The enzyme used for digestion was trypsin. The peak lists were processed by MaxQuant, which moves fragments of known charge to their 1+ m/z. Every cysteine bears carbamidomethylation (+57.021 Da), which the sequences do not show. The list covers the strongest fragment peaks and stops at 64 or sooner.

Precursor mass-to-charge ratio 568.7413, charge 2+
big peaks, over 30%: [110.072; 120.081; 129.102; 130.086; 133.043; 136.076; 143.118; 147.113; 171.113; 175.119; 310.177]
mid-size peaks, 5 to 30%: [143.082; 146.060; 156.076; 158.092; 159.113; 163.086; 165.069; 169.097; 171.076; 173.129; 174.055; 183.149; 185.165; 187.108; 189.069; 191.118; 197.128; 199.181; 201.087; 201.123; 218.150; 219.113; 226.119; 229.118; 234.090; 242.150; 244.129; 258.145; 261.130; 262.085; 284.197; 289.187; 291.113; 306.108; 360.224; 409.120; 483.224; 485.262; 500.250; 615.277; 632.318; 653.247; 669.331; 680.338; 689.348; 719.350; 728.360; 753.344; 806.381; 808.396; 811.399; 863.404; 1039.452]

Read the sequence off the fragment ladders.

The precursor's neutral mass is 1135.468 Da, given m/z 568.7413 and charge 2+.

y ions read from the C-terminal end; the starting point is water plus a proton (19.018):
y1 147.113: +128.095 = K
y2 310.177: +163.064 = Y
y3 500.250: +190.073 = W(+3.99)
y4 615.277: +115.027 = D
y5 728.360: +113.083 = L/I
Delta mass, final y ion to intact peptide (MH+): 408.12 = unidentified residues

b-ion ladder, read starting at the N-terminus, from a single proton (1.007):
b2 262.085: +261.078 = a gap that fits C(+57.02) + T, or M(+15.99) + N (order open)
b3 409.120: +147.035 = M(+15.99)

These steps get as far as (261.078 Da)M(+15.99)LDW(+3.99)YK, leaving the gaps open. L = Leu or Ile.

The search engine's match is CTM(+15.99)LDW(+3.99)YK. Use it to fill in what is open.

261.078: C(+57.02)T, 261.078 by calculation
The whole peptide comes to 1135.468 Da, against 1135.468 measured.

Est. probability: 90%
Fragment annotation: y1-H2O 129.10, y1-NH3 130.09, a1 133.04, Y immonium 136.08, y1 147.11, a2 234.09, b2 262.09, y2 310.18, b3 409.12, y3-NH3 483.22, y3 500.25, y4 615.28, y5 728.36, y6-CH4SO 811.40